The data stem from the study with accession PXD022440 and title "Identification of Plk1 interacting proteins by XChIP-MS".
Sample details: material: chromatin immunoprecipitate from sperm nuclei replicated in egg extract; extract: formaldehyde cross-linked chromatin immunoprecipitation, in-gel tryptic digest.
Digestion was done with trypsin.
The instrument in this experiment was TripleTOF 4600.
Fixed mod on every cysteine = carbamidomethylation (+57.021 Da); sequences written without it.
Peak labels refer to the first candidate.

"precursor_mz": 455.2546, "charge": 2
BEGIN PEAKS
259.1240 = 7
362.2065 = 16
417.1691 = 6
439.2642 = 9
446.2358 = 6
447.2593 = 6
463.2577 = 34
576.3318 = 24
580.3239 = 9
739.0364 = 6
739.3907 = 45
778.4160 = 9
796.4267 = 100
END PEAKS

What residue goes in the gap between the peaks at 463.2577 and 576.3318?
Subtraction gives 113.0741, which matches the residue mass of leucine or isoleucine (L/I) (113.0841).

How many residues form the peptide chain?
9 residues.

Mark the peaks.
362.2065 y_4, 463.2577 y_5, 576.3318 y_6, 739.3907 y_7, 796.4267 y_8, 447.2593 b_4, 778.4160 y_8-18

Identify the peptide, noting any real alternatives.
IGYLTASGK, confident, 99%